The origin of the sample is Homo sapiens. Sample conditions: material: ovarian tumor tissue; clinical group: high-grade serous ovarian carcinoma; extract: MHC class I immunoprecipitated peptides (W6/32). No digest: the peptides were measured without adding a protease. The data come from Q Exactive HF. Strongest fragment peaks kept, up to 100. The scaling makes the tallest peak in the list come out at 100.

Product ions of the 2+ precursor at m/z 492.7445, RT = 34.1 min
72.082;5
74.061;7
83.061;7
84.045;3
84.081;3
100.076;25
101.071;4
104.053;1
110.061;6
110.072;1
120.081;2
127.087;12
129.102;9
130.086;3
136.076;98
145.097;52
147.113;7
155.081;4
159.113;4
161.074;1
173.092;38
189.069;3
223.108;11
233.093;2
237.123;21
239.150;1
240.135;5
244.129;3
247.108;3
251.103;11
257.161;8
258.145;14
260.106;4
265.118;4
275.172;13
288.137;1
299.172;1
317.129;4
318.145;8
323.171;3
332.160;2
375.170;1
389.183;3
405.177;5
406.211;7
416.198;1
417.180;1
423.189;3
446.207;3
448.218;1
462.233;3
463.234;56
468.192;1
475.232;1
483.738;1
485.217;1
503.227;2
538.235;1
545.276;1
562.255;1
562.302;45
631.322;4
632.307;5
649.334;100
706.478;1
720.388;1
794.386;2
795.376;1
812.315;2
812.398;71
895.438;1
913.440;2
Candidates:
- ATYSVGMQK: firm, 99%
Elemental formula: C42H69N11O14S | Theoretical neutral mass: 983.4746 Da | Precursor error: -0.2 ppm | Matched intensity: 88% | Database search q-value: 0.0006
Annotation: 649.334 -> y6, 136.076 -> Imm-Y, 812.398 -> y7, 463.234 -> y4, 145.097 -> a2, 562.302 -> y5, 173.092 -> b2, 237.123 -> int TY-CO, 258.145 -> y2-NH3, 275.172 -> y2, 223.108 -> int YS-CO, 251.103 -> int YS, 129.102 -> y1-H2O, 257.161 -> y2-H2O, 318.145 -> b3-H2O, 147.113 -> y1, 406.211 -> y3, 74.061 -> Imm-T, 72.082 -> Imm-V, 632.307 -> y6-NH3, 405.177 -> b4-H2O, 155.081 -> b2-H2O, 265.118 -> int TY, 260.106 -> int MQ, 631.322 -> y6-H2O, 317.129 -> int GMQ, 101.071 -> Imm-Q, 84.081 -> Imm-K-NH3, 130.086 -> y1-NH3, 244.129 -> int SVG, 446.207 -> y4-NH3, 389.183 -> y3-NH3, 247.108 -> int TY-H2O, 84.045 -> Imm-Q-NH3, 189.069 -> int GM, 423.189 -> b4, 794.386 -> y7-H2O, 913.440 -> y8, 233.093 -> int YS-H2O, 795.376 -> y7-NH3, 483.738 -> precursor-H2O++, 545.276 -> y5-NH3, 104.053 -> Imm-M, 375.170 -> int SVGM, 416.198 -> int VGMQ, 895.438 -> y8-H2O, 448.218 -> y8-H2O++, 288.137 -> int VGM, 161.074 -> int GM-CO